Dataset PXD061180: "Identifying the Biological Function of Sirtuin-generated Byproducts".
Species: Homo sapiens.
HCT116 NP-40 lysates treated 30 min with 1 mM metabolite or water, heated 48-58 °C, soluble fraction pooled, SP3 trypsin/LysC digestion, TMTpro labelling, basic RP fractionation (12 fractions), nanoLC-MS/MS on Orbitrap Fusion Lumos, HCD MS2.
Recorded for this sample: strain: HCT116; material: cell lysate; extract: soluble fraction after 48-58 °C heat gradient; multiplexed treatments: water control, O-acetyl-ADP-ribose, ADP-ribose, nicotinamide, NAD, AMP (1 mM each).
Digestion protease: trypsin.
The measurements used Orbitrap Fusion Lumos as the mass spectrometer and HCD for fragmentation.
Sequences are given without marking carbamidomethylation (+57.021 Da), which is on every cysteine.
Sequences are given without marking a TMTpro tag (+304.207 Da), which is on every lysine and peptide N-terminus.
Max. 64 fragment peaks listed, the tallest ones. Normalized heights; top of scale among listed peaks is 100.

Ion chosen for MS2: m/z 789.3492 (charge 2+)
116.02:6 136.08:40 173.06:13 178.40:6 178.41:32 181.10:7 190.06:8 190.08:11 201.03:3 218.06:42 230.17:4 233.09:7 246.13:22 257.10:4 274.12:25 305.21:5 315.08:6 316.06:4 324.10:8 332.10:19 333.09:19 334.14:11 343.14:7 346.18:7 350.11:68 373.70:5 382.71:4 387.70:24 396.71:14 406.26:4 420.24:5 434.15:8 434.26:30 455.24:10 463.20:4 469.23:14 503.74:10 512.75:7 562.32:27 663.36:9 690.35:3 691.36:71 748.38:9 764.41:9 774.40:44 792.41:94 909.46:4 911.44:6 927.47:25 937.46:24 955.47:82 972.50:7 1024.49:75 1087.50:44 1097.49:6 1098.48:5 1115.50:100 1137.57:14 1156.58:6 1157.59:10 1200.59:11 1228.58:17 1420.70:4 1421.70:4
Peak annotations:
* 190.08 = y2
* 350.11 = y3
* 463.20 = y4
* 434.26 = b1
* 562.32 = b2
* 691.36 = b3
* 792.41 = b4
* 955.47 = b5
* 1115.50 = b6
* 1228.58 = b7
* 173.06 = y2-NH3
* 332.10 = y3-H2O
* 333.09 = y3-NH3
* 774.40 = b4-H2O
* 937.46 = b5-H2O
* 1097.49 = b6-H2O
* 1098.48 = b6-NH3
* 406.26 = a1
* 663.36 = a3
* 764.41 = a4
* 927.47 = a5
* 1087.50 = a6
* 1200.59 = a7
* 190.06 = internal CG-CO
* 218.06 = internal CG
* 246.13 = internal CI-CO
* 274.12 = internal CI
* 324.10 = internal YC
* 434.15 = internal CIC
* 136.08 = imm Y
* 305.21 = intact tag
Proposed sequence: EQETYCICGN 99%
Mods: only the fixed ones
Formula: C58[13C]7H101N15[15N]2O24S2
Error: +1.0 ppm
Bond coverage: 8 of 9
Species: Bos taurus
Neutral mass: 1576.684 Da
Residues whose order the peaks leave open: G9-N10